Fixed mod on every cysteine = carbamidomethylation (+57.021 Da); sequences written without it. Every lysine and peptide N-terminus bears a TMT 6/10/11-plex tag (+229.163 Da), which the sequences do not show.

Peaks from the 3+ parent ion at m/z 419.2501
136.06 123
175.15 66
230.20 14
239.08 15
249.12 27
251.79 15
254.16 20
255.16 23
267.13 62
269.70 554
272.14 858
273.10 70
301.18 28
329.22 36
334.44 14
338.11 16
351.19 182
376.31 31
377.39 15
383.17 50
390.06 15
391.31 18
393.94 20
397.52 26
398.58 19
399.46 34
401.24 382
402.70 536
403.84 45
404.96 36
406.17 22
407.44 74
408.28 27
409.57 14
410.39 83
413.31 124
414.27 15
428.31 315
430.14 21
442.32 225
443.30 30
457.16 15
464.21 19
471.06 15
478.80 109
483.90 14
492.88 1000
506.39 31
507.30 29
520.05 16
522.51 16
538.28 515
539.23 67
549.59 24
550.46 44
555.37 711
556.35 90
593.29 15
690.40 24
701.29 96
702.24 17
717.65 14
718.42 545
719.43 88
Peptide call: VLLYHEPR, very high
Calculated monoisotopic mass: 1254.7287 Da
Error: -0.2 ppm
Bond coverage: 7 of 7
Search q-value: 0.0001
Protein match: PWWP domain-containing DNA repair factor 3A (PWWP3A, Q2TAK8)
Position in protein: 400-407
Organism: Homo sapiens
Precursor neutral mass: 1254.728 Da
Order taken from the database: none
Marked peaks: 136.06 = imm(Y) | 175.15 = y1 | 254.16 = y2-H2O | 255.16 = y2-NH3 | 269.70 = y4++ | 272.14 = y2 | 301.18 = a1 | 329.22 = b1 | 351.19 = y5++ | 383.17 = y3-H2O | 401.24 = y3 | 413.31 = precursor-H2O+++ | 428.31 = b5++ | 442.32 = b2 | 443.30 = b2 isotope | 492.88 = b6++ | 538.28 = y4 | 539.23 = y4 isotope | 555.37 = b3 | 556.35 = b3 isotope | 701.29 = y5 | 702.24 = y5 isotope | 718.42 = b4 | 719.43 = b4 isotope

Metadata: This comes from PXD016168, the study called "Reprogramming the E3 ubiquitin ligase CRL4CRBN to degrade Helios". The origin of the sample is Homo sapiens. The sample: run type: fraction series; strain: Jurkat; material: cells; health: T-cell acute lymphoblastic leukemia cell line; time: 4 hours; tmt channels: vehicle (DMSO) x3, ALV1 1 µM, ALV2 1 µM; fraction: 6. The proteins were cleaved with trypsin. The fragmentation method was CID, and the measurements were made on Orbitrap Fusion Lumos. Low-resolution MS/MS; allow 0.5 m/z on fragment masses.